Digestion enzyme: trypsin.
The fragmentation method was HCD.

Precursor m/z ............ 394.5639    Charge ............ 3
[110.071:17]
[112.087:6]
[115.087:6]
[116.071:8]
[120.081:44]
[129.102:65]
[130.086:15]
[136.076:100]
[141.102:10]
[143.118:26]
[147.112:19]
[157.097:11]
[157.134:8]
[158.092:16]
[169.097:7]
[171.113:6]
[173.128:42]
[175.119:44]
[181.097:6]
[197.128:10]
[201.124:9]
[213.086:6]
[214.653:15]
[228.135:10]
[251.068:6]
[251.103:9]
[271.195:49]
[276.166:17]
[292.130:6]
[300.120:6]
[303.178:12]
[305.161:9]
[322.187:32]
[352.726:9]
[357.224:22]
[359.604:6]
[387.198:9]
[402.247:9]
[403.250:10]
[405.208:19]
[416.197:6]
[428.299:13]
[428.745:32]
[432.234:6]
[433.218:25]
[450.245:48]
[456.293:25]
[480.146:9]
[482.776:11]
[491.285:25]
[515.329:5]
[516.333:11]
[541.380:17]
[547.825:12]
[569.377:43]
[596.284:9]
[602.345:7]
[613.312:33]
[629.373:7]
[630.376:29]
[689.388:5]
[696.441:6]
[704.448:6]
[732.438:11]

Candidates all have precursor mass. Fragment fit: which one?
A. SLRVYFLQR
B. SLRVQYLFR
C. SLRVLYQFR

Candidate C: SLRVLYQFR.

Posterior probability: 99%
Matched peaks: [(175.119, "y1"), (322.187, "y2"), (450.245, "y3"), (613.312, "y4"), (491.285, "y7 2+"), (547.825, "y8 2+"), (201.124, "b2"), (357.224, "b3"), (456.293, "b4"), (569.377, "b5"), (732.438, "b6"), (158.092, "y1-NH3"), (305.161, "y2-NH3"), (432.234, "y3-H2O"), (433.218, "y3-NH3"), (596.284, "y4-NH3"), (482.776, "y7-NH3 2+"), (173.128, "a2"), (428.299, "a4"), (541.380, "a5"), (704.448, "a6"), (292.130, "internal YQ"), (112.087, "immonium R-NH3"), (120.081, "immonium F"), (136.076, "immonium Y")]